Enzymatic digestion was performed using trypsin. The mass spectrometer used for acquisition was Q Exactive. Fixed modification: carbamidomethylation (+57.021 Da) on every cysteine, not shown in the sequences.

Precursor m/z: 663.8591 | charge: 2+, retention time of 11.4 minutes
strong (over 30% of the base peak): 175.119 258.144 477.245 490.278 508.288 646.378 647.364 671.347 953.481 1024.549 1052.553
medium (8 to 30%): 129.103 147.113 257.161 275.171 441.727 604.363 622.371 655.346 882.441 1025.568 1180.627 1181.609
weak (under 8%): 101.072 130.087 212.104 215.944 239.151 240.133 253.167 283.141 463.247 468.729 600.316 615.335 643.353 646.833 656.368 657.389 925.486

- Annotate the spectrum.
  147.113 y(1), 275.171 y(2), 656.368 y(6), 600.316 b(5), 671.347 b(6), 882.441 b(8), 441.727 b(8)++, 953.481 b(9), 477.245 b(9)++, 1052.553 b(10), 1180.627 b(11), 129.103 y(1)-H2O, 130.087 y(1)-NH3, 257.161 y(2)-H2O, 258.144 y(2)-NH3, 253.167 b(2)-NH3, 468.729 b(9)-NH3++, 643.353 a(6), 925.486 a(9), 1024.549 a(10), 655.346 precursor-NH3++, 212.104 internal PN, 283.141 internal NAP, 101.072 immonium Q

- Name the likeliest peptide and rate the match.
  LRESNAPNAVQK
Assignment confidence: confident

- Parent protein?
  DUF4245 domain-containing protein (FRAAL6146, Q0RCQ5), residues 98 to 109.

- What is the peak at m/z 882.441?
  The ion observed at m/z 882.441 is b(8). It represents the first 8 residues (LRESNAPN), charge 1+.

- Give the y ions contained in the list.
  y1, y2 and y6.

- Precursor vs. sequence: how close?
  The expected m/z is 663.8599, making the error -1.1 ppm.